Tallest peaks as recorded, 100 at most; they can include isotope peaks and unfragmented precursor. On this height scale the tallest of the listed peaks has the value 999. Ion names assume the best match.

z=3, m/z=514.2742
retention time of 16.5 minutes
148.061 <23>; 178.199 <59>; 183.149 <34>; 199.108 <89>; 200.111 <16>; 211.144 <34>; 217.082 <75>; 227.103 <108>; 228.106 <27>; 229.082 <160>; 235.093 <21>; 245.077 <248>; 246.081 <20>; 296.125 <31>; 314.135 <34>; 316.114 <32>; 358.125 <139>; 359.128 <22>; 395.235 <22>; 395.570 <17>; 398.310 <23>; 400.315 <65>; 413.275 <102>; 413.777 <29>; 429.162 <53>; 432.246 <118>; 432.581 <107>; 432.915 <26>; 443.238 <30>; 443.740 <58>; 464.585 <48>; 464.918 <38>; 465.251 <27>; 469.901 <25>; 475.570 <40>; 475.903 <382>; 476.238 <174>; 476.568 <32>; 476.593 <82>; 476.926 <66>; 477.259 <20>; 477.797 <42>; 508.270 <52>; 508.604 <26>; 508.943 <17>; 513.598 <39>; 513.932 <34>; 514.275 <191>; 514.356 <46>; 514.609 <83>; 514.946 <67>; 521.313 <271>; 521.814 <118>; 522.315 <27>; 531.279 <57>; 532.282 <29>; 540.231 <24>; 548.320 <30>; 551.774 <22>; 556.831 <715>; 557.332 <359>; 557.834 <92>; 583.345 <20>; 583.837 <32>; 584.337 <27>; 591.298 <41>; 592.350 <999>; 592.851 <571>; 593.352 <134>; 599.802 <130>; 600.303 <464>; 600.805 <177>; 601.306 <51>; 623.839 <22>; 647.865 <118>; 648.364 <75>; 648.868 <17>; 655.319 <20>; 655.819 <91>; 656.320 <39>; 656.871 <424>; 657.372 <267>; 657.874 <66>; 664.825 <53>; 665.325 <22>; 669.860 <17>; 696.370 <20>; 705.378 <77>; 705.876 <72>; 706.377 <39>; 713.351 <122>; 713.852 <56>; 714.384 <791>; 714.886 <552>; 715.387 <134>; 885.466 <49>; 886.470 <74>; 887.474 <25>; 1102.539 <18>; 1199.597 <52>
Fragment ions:
m/z 413.28: y7++
m/z 477.80: y8++ +E
m/z 521.31: y9++ +S
m/z 556.83: y10++ +A
m/z 592.35: y11++ +A
m/z 395.24: y11+++
m/z 656.87: y12++ +E
m/z 714.38: y13++ +D
m/z 476.59: y13+++
m/z 229.08: b2 +[+42.0106]-AD
m/z 358.13: b3 +E
m/z 429.16: b4 +A
m/z 548.32: y10-NH3++
m/z 583.35: y11-H2O++
m/z 583.84: y11-NH3++
m/z 647.87: y12-H2O++
m/z 705.38: y13-H2O++
m/z 508.27: p-H2O+++
m/z 514.28: p+++
m/z 217.08: internal SE
m/z 245.08: internal DE
m/z 316.11: internal DEA
m/z 246.08: internal DE 13C
m/z 359.13: b3 13C
m/z 395.57: y11+++ 13C
m/z 413.78: y7++ 13C
m/z 476.93: y13+++ 13C
m/z 477.26: y13+++ 13C2
m/z 508.60: p-H2O+++ 13C
m/z 508.94: p-H2O+++ 13C2
m/z 514.61: p+++ 13C
m/z 514.95: p+++ 13C2
m/z 521.81: y9++ 13C
m/z 522.32: y9++ 13C2
m/z 557.33: y10++ 13C
m/z 557.83: y10++ 13C2
m/z 584.34: y11-NH3++ 13C
m/z 592.85: y11++ 13C
m/z 593.35: y11++ 13C2
m/z 648.36: y12-H2O++ 13C
m/z 648.87: y12-H2O++ 13C2
m/z 657.37: y12++ 13C
m/z 657.87: y12++ 13C2
m/z 705.88: y13-H2O++ 13C
m/z 706.38: y13-H2O++ 13C2
m/z 714.89: y13++ 13C
m/z 715.39: y13++ 13C2
Candidate peptides: {"[+42.0106]-ADEAASEKPRRVVA": "99%"}
Chemical formula: C64H109N21O23
Monoisotopic mass: 1539.8005 Da
Error: +0.2 ppm
Explained intensity: 69%
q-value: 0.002
Taxon: Physcomitrium patens

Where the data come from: Origin (species): Physcomitrium patens. The sample: material: gametophore; extract: endogenous peptides. No protease was used to prepare these peptides. How were the spectra acquired? On Q Exactive HF, using HCD.